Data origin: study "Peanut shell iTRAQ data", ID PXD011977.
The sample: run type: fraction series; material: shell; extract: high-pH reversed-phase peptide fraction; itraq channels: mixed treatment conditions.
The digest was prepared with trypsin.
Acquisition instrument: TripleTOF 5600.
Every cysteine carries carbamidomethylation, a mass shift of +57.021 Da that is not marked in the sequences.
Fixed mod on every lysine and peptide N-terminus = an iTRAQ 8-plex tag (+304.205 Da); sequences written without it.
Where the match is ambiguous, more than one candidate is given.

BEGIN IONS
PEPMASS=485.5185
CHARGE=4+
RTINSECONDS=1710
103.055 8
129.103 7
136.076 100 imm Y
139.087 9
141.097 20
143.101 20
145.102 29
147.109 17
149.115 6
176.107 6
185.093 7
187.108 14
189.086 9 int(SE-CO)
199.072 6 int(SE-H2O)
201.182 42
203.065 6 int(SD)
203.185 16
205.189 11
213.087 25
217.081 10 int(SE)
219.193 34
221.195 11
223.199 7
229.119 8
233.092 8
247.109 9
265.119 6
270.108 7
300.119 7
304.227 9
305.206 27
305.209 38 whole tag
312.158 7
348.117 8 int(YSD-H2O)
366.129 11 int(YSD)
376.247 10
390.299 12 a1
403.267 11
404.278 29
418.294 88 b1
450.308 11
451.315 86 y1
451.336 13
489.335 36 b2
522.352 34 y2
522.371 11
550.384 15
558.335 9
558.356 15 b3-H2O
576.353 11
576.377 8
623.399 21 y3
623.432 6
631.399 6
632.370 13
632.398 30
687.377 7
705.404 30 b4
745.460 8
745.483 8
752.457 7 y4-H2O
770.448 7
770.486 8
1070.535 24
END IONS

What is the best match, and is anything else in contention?
* IASEYSDVFTAK: 0.99

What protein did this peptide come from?
Cytosol aminopeptidase domain-containing protein (Ahy_A01g001368, A0A445EN18), residues 283 to 294 (other genes whose proteins hold it: 1).

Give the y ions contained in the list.
y1, y2 and y3.